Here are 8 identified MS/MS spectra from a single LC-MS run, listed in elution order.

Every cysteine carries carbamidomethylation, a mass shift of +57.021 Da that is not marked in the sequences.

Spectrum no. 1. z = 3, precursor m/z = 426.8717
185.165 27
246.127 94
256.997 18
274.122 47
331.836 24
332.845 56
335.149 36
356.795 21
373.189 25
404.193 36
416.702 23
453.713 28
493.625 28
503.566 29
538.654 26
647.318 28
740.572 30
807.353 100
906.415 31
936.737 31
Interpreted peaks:
| m/z | ion |
|---|---|
| 404.193 | y3 |
| 647.318 | y5 |
| 807.353 | y6 |
| 906.415 | y7 |
| 453.713 | y7^2 |
| 373.189 | b3 |
Candidates, best first:
* VCLVCDKPCK (0.90)
Calculated monoisotopic mass: 1277.5930 Da; Precursor error: +0.2 ppm; Bond coverage: 4 of 9; Precursor neutral mass: 1277.593 Da

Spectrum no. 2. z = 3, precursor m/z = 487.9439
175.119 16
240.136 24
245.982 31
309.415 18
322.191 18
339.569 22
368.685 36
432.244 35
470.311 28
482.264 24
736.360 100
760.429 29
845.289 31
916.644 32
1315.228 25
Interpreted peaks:
| m/z | ion |
|---|---|
| 175.119 | y1 |
| 322.191 | y2 |
| 736.360 | y6 |
| 368.685 | y6^2 |
| 470.311 | b4 |
| 482.264 | precursor-NH3^3 |
Candidates, best first:
* RLISQKPSTEFR (0.90)
Calculated monoisotopic mass: 1460.8100 Da; Precursor error: -0.1 ppm; Bond coverage: 4 of 11; Precursor neutral mass: 1460.810 Da

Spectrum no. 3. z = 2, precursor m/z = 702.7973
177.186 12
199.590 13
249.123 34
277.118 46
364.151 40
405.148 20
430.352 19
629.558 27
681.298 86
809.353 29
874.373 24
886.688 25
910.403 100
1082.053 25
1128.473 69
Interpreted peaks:
| m/z | ion |
|---|---|
| 681.298 | y7 |
| 809.353 | y8 |
| 910.403 | y9 |
| 1128.473 | y11 |
| 277.118 | b2 |
| 364.151 | b3 |
| 249.123 | a2 |
Candidates, best first:
* FESMTQGMGSSSR (0.90)
Calculated monoisotopic mass: 1403.5809 Da; Precursor error: -0.6 ppm; Bond coverage: 5 of 12; Precursor neutral mass: 1403.580 Da

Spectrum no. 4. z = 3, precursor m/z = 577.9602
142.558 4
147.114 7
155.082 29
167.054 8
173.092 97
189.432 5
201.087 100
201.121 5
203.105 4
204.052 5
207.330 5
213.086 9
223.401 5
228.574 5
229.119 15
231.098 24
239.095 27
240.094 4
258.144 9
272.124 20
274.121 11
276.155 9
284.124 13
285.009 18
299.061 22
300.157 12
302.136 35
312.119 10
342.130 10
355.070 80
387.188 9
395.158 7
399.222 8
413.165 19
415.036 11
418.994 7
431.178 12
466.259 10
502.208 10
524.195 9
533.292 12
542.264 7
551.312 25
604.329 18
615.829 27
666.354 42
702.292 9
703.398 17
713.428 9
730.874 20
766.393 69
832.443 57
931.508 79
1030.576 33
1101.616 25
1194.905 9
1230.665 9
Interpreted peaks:
| m/z | ion |
|---|---|
| 147.114 | y1 |
| 276.155 | y2 |
| 203.105 | y3^2 |
| 533.292 | y4 |
| 604.329 | y5 |
| 703.398 | y6 |
| 832.443 | y7 |
| 931.508 | y8 |
| 466.259 | y8^2 |
| 1030.576 | y9 |
| 1101.616 | y10 |
| 551.312 | y10^2 |
| 1230.665 | y11 |
| 615.829 | y11^2 |
| 666.354 | y12^2 |
| 730.874 | y13^2 |
| 766.393 | y14^2 |
| 201.087 | b2 |
| 272.124 | b3 |
| 502.208 | b5 |
| 702.292 | b7 |
| 258.144 | y2-H2O |
| 387.188 | y3-H2O |
| 173.092 | a2 |
| 213.086 | internal ET-H2O |
| 229.119 | internal VE |
| 231.098 | internal ET |
| 284.124 | internal AET-H2O |
| 300.157 | internal EAV |
| 302.136 | internal AET |
| 399.222 | internal EAVV |
| 431.178 | internal EAET |
Candidates, best first:
* AEAETEAVVEVAKEEK (0.99)
Calculated monoisotopic mass: 1730.8574 Da; Precursor error: +0.8 ppm; Bond coverage: 14 of 15; Precursor neutral mass: 1730.859 Da

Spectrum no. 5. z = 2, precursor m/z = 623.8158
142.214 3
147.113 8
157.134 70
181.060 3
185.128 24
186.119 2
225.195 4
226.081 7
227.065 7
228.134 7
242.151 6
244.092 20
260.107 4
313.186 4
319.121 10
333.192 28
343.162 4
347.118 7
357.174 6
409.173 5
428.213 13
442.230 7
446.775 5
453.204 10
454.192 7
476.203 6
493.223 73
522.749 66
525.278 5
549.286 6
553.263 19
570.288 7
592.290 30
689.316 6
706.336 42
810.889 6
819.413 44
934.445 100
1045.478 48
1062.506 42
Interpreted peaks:
| m/z | ion |
|---|---|
| 147.113 | y1 |
| 333.192 | y2 |
| 493.223 | y3 |
| 592.290 | y4 |
| 706.336 | y5 |
| 819.413 | y6 |
| 934.445 | y7 |
| 1062.506 | y8 |
| 185.128 | b2 |
| 313.186 | b3 |
| 428.213 | b4 |
| 1045.478 | y8-NH3 |
| 522.749 | y8-H2O^2 |
| 157.134 | a2 |
| 228.134 | internal LN |
| 242.151 | internal LQ |
| 244.092 | internal QD |
| 260.107 | internal VC |
| 319.121 | internal CW-CO |
| 343.162 | internal DLN |
| 347.118 | internal CW |
| 357.174 | internal LQD |
| 442.230 | internal DLNV |
Candidates, best first:
* ALQDLNVCWK (0.99)
Calculated monoisotopic mass: 1245.6176 Da; Precursor error: -0.4 ppm; Bond coverage: 8 of 9; Precursor neutral mass: 1245.617 Da

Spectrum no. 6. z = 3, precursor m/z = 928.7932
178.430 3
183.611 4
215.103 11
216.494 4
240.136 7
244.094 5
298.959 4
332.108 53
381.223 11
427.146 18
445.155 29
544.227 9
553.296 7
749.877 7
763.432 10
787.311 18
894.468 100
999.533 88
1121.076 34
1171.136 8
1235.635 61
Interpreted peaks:
| m/z | ion |
|---|---|
| 381.223 | y3 |
| 1235.635 | y11 |
| 894.468 | y17^2 |
| 999.533 | y19^2 |
| 1121.076 | y21^2 |
| 215.103 | b2 |
| 445.155 | b4 |
| 544.227 | b5 |
| 787.311 | b7 |
| 427.146 | b4-H2O |
| 240.136 | internal PAA |
| 244.094 | internal NE |
| 332.108 | internal TDD |
| 553.296 | internal PAAAEL |
Candidates, best first:
* (ac)-ATDDVNEPLPAAAELPATEAEKQPHK (0.90)
Calculated monoisotopic mass: 2783.3614 Da; Precursor error: -1.3 ppm; Bond coverage: 7 of 25; Precursor neutral mass: 2783.358 Da

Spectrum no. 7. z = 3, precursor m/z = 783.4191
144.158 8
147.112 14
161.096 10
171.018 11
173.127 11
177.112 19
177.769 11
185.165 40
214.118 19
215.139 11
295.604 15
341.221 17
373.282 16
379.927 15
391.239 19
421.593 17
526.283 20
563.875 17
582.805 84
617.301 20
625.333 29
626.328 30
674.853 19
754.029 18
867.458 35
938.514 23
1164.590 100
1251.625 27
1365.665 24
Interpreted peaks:
| m/z | ion |
|---|---|
| 147.112 | y1 |
| 391.239 | y3 |
| 625.333 | y5 |
| 867.458 | y7 |
| 938.514 | y8 |
| 1164.590 | y10 |
| 582.805 | y10^2 |
| 1251.625 | y11 |
| 626.328 | y11^2 |
| 1365.665 | y12 |
| 341.221 | b3 |
| 617.301 | y11-H2O^2 |
| 185.165 | a2 |
| 214.118 | internal VN |
| 215.139 | internal LT |
Candidates, best first:
* IVQSLTEIVNSPEAEIYAMLK (0.90)
Calculated monoisotopic mass: 2347.2345 Da; Precursor error: +0.4 ppm; Bond coverage: 9 of 20; Precursor neutral mass: 2347.235 Da

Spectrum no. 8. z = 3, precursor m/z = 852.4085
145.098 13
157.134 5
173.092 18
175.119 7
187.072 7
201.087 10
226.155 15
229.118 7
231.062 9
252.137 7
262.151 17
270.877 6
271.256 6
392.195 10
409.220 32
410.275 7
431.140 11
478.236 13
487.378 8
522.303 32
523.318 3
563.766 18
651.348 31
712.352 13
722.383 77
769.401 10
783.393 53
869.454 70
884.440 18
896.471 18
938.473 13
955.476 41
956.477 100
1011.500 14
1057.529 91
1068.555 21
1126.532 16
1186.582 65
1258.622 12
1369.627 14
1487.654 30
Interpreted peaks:
| m/z | ion |
|---|---|
| 175.119 | y1 |
| 262.151 | y2 |
| 409.220 | y3 |
| 522.303 | y4 |
| 651.348 | y5 |
| 722.383 | y6 |
| 869.454 | y7 |
| 956.477 | y8 |
| 1057.529 | y9 |
| 1186.582 | y10 |
| 1487.654 | y13 |
| 173.092 | b2 |
| 769.401 | b7 |
| 884.440 | b8 |
| 955.476 | b9 |
| 478.236 | b9^2 |
| 1068.555 | b10 |
| 1369.627 | b13 |
| 392.195 | y3-NH3 |
| 938.473 | y8-H2O |
| 252.137 | b3-H2O |
| 145.098 | a2 |
| 187.072 | internal DA |
| 201.087 | internal AE |
| 226.155 | internal PK |
| 229.118 | internal LD |
| 231.062 | internal DD |
| 431.140 | internal DDAE |
| 712.352 | internal PKEELD |
Candidates, best first:
* ATPKEELDAIDDAETSFAEIFSR (0.99)
Calculated monoisotopic mass: 2554.2075 Da; Precursor error: -1.5 ppm; Bond coverage: 15 of 22; Precursor neutral mass: 2554.204 Da

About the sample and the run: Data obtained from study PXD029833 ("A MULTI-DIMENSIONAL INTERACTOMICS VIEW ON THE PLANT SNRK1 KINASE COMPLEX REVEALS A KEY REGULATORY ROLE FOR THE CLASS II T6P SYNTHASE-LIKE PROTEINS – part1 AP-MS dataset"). Taxon: Arabidopsis thaliana. Digestion was done with trypsin.